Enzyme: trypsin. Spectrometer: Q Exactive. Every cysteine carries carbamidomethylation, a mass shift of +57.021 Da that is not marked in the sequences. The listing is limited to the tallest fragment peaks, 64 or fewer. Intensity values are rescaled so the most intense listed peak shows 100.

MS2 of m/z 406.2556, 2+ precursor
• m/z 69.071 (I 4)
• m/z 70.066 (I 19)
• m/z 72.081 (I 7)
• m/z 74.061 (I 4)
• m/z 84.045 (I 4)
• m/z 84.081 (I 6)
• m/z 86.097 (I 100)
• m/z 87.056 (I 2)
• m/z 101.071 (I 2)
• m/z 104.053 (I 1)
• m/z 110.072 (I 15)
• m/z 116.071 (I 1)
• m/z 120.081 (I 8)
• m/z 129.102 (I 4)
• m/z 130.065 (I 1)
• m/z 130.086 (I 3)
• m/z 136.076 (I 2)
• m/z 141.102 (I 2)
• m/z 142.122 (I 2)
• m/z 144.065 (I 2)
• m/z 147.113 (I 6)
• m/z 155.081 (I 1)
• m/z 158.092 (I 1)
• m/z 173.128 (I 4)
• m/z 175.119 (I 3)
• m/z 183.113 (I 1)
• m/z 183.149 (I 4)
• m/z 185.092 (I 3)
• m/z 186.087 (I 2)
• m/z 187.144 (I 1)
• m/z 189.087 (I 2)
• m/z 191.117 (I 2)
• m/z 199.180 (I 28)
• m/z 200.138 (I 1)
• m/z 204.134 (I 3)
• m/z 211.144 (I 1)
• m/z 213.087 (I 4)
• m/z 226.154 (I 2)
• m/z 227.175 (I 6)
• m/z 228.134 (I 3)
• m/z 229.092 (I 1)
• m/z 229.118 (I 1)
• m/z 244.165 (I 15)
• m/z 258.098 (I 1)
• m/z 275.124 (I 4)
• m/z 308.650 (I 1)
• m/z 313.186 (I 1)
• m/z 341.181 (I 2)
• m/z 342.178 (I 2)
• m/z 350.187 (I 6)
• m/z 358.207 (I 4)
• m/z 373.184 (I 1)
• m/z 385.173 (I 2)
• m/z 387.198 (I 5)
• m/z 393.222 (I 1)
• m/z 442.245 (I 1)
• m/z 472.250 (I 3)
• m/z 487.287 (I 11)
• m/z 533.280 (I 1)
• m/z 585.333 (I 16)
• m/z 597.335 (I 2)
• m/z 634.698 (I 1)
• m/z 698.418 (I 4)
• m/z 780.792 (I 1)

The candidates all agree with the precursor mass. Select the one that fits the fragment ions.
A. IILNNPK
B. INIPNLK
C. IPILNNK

(A)
How many b and y ions does each candidate match? 7 for A, 3 for B and 3 for C.

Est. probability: 99%
Assignments: [(86.10, "immonium L/I"), (199.18, "a2"), (70.07, "immonium P"), (585.33, "y5"), (244.17, "y2"), (227.18, "b2"), (84.08, "immonium K-NH3"), (147.11, "y1"), (698.42, "y6"), (129.10, "y1-H2O"), (358.21, "y3"), (130.09, "y1-NH3"), (472.25, "y4"), (228.13, "int(LN)"), (226.15, "y2-H2O"), (341.18, "y3-NH3"), (87.06, "immonium N"), (342.18, "int(LNN)"), (229.09, "int(NN)"), (200.14, "int(LN-CO)")]